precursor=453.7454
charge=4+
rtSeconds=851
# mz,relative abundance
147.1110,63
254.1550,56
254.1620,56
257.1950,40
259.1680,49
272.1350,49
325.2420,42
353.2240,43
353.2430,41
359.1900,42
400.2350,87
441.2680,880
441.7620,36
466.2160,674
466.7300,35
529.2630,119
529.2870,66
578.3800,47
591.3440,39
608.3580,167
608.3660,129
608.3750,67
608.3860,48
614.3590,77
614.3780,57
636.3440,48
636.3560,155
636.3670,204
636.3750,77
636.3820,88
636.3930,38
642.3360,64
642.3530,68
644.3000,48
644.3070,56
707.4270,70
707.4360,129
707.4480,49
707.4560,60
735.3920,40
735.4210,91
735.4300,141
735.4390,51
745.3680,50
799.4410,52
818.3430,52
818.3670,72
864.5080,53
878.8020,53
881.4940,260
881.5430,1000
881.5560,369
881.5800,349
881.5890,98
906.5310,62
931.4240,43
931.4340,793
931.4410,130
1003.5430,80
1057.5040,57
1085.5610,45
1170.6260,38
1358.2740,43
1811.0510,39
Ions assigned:
881.5430 y7
441.2680 y7++
931.4340 b8
466.2160 b8++
735.4300 int(PRVPWV)
529.2630 b4
400.2350 b3
614.3590 a5
642.3530 b5
642.3360 b11++
147.1110 y1
254.1620 int(PR)
864.5080 y7-NH3
745.3680 b6
272.1350 b2
1170.6260 y10
Rank 1: RDKEICADPRVPWVK (confidence 99%)
Mods: none; Formula: C80H130N24O22S; Bonds covered: 8 of 14; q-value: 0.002; Protein match: C-C motif chemokine 22 (CCL22, O00626); Protein's organism: Homo sapiens; Neutral mass: 1810.952 Da; Order not fixed by the main ion series: R1-D2, A7-D8, P9-V11, P12-V14

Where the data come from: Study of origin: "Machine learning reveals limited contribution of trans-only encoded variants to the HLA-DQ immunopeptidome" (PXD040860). The sample under study is from Homo sapiens. The sample: run type: fraction series; strain: IHW09023; material: HLA-homozygous B lymphoblastoid cells; medium: RPMI with 15% fetal bovine serum and sodium pyruvate; extract: HLA-DQ-bound peptides (SPVL3 antibody affinity eluate); fraction: RP-HPLC fraction 20. Protease treatment was omitted before the peptides were measured. The instrument in this experiment was TripleTOF 5600.